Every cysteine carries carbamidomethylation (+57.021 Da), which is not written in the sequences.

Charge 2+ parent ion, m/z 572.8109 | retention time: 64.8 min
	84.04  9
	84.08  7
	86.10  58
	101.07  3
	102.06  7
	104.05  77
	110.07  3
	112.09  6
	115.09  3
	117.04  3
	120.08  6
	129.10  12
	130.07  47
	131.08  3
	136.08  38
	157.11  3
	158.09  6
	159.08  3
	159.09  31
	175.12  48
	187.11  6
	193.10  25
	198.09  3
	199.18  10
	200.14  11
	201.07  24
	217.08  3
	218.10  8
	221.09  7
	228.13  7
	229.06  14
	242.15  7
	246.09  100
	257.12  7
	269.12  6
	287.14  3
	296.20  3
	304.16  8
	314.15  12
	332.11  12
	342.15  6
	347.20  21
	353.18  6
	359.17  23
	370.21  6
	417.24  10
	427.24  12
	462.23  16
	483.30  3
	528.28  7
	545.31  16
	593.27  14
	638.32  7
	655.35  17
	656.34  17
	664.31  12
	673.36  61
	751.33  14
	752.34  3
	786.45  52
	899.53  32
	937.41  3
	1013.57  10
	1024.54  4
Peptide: MNIIQQLER
Confidence: 99%
PTMs: none | Elemental formula: C48H85N15O15S | Calculated mass: 1143.6070 Da | Matched intensity: 63% | Bonds covered: 8 of 8 | Observed mass: 1143.607 Da
Fragment annotation:
175.12: y1
304.16: y2
417.24: y3
545.31: y4
673.36: y5
786.45: y6
899.53: y7
1013.57: y8
246.09: b2
359.17: b3
157.11: y1-18
158.09: y1-17
287.14: y2-17
528.28: y4-17
655.35: y5-18
656.34: y5-17
229.06: b2-17
342.15: b3-17
218.10: a2
200.14: internal NI-28
228.13: internal NI
242.15: internal IQ
257.12: internal QQ
370.21: internal IQQ
84.04: immonium E-18
86.10: immonium L/I
101.07: immonium Q
102.06: immonium E
104.05: immonium M
112.09: immonium R-17

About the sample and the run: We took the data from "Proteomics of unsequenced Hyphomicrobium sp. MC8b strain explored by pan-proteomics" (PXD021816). The sample under study is from Hyphomicrobium sp. MC8b. Recorded for this sample: strain: MC8b; material: cells; medium: mineral minimal medium; time: exponential phase; genome: PRJEB40967. Peptides were generated by digestion with trypsin. The experiment used Q Exactive HF as its mass spectrometer.